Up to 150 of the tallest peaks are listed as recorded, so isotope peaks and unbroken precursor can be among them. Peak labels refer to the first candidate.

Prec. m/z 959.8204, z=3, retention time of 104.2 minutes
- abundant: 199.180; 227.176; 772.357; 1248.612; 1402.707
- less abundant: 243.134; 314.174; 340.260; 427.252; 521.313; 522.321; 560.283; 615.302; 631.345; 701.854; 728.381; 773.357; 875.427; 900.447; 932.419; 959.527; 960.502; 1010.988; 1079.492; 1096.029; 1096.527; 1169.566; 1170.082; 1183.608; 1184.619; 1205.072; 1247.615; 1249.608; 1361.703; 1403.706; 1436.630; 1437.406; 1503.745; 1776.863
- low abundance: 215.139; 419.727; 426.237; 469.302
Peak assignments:
a2: 199.180
LE-CO internal: 215.139
b2: 227.176
LE internal: 243.134
LEA internal: 314.174
b3: 340.260
ILEA internal: 427.252
b4: 469.302
y5: 560.283
PEYLK internal: 631.345
y12(2+): 701.854
y7: 772.357
y7+i: 773.357
y8: 900.447
y18(2+): 1010.988
y20(2+): 1096.029
y20(2+)+i: 1096.527
y21(2+): 1169.566
y22(2+): 1205.072
y12: 1402.707
y12+i: 1403.706
y13: 1503.745
Ranked matches:
  IILEAFGLSESDVTPEYLKPDQAADR, 0.90
Molecular formula: C128H201N31O44
Share of listed intensity explained: 62%
Bond coverage: 11 of 25
Source protein: TRAP transporter solute receptor, TAXI family (Pden_0664, A1AZT2)
Location: 168-193
Taxon: Paracoccus denitrificans
Measured neutral mass: 2876.439 Da
Stretches of unproven order: G7-L8, S9-V13, P15-L18, P20-D21, Q22-R26

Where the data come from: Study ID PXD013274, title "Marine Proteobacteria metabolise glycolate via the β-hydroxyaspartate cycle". The sample material stems from Paracoccus denitrificans PD1222. Experimental condition: strain: PD1222; material: cells; time: mid-exponential phase; extract: SDS lysate, tryptic peptides (SP3). Proteolytic enzyme: trypsin. Data were collected on Q Exactive.